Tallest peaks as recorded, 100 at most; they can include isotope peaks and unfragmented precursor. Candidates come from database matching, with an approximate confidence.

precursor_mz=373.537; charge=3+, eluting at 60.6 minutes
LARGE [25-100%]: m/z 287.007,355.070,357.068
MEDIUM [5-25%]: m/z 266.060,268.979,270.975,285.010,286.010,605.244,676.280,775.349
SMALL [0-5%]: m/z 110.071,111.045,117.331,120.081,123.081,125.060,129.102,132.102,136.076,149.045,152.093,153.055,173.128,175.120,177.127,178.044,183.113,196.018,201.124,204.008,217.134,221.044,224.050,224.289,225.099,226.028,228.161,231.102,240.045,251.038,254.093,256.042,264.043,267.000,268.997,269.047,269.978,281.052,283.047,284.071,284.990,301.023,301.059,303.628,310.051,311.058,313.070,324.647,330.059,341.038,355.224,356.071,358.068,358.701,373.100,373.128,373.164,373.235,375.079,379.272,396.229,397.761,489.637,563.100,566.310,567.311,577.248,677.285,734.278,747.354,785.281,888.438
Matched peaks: 676.280 [b6], 775.349 [b7], 605.244 [b5], 747.354 [a7], 577.248 [a5], 132.102 [y1], 888.438 [b8], 110.071 [immonium H], 225.099 [b2], 677.285 [b6+i]
Proposed peptides:
1. SHDQHAVLVL | good, 90%
Mods: none
Formula: C49H79N15O15
Share of listed intensity explained: 11%
Bond coverage: 6 of 9
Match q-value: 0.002
Source protein: E3 ubiquitin-protein ligase HUWE1 (HUWE1, Q7Z6Z7)
Location: 3870-3879
Protein's organism: Homo sapiens
Residues the ladder does not order: S1-H2, D3-H5

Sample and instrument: This sample is of Homo sapiens origin. Sample details: material: primary tumor tissue (colon); clinical group: colorectal adenocarcinoma; extract: HLA class I peptides (W6/32 immunoprecipitation). Digestion: none; peptides measured without protease treatment. Spectra were acquired on Orbitrap Ascend.